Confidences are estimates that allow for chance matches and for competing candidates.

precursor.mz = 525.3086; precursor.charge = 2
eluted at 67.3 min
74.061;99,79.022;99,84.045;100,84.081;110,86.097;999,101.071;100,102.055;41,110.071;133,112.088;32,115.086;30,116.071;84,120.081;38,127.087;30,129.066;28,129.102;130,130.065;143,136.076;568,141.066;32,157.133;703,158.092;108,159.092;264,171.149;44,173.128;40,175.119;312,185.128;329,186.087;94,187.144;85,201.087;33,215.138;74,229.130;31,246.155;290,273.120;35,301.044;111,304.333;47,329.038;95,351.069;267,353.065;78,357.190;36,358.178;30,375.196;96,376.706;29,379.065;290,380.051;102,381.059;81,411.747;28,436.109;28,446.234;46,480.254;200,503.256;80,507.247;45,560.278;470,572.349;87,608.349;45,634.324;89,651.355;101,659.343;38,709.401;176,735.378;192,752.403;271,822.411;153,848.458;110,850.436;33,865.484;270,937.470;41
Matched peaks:
L/I immonium: 86.097
a(2): 157.133
b(2): 185.128
y(1): 175.119
y(2): 246.155
y(6): 752.403
y(7): 865.484
y(4): 480.254
y(6)-NH3: 735.378
y(7)-NH3: 848.458
y(1)-NH3: 158.092
y(5): 651.355
T immonium: 74.061
y(5)-NH3: 634.324
int. IT-CO: 187.144
int. IT: 215.138
F immonium: 120.081
R-NH3 immonium: 112.088
y(2)-NH3: 229.130
y(6)++: 376.706
Proposed peptides: {"AIITK[+43.0058]SFAR": "probable"}
Modified residues: carbamylation on K5; Chemical formula: C47H80N14O13; Precursor mass error: -0.3 ppm; Matched intensity: 48%; Backbone bonds with an ion: 6 of 8; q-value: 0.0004; Precursor neutral mass: 1048.603 Da

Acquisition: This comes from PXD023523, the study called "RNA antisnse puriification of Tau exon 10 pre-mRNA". This one is from Homo sapiens. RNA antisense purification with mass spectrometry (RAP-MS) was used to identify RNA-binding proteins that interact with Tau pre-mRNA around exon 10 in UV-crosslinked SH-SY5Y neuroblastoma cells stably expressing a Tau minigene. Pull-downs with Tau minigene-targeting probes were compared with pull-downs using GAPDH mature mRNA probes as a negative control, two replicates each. The sample: strain: SH-SY5Y; material: cells; genotype: stably expressing Tau minigene; treatment: Tau minigene pre-mRNA probe pull-down; extract: RNA antisense purification after UV crosslinking. Digest: trypsin. MS instrument: Q Exactive HF | fragmentation: HCD.